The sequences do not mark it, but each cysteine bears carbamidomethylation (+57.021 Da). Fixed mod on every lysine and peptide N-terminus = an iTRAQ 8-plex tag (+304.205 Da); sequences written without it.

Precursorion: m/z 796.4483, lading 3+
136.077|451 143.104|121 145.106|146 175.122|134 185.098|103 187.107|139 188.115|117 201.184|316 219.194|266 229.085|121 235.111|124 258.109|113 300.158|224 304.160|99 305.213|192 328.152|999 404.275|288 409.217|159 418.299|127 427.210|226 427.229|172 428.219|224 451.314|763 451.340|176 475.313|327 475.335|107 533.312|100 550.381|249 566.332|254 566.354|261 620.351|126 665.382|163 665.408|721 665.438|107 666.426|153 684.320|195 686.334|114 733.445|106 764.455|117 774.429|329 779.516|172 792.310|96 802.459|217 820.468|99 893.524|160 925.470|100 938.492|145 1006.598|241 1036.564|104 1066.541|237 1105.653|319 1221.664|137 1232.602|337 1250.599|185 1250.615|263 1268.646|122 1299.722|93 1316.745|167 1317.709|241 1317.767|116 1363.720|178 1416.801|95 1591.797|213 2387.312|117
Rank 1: VAPSDYETTLIEVVDK
How sure: 0.99
Other possibilities: nothing close
PTMs: only the fixed ones
Backbone bonds with an ion: 10 of 15
Precursor neutral mass: 2386.323 Da
Termini: one end was not made by the enzyme
Fragment annotation: 136.08 = imm. Y, 305.21 = tag ion, 404.28 = b1, 451.31 = y1, 475.31 = b2, 566.35 = y2, 665.41 = y3, 774.43 = b5, 893.52 = y5, 1006.60 = y6, 1066.54 = b7, 1250.62 = b9-H2O, 1268.65 = b9, 1363.72 = b10-H2O, 2387.31 = prec

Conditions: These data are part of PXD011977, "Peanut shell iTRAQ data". Taxon: Arachis hypogaea. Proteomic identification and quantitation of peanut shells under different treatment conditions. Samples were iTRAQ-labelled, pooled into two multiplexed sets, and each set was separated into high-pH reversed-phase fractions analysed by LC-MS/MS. The protease here was trypsin. Mass spectrometer used: TripleTOF 5600.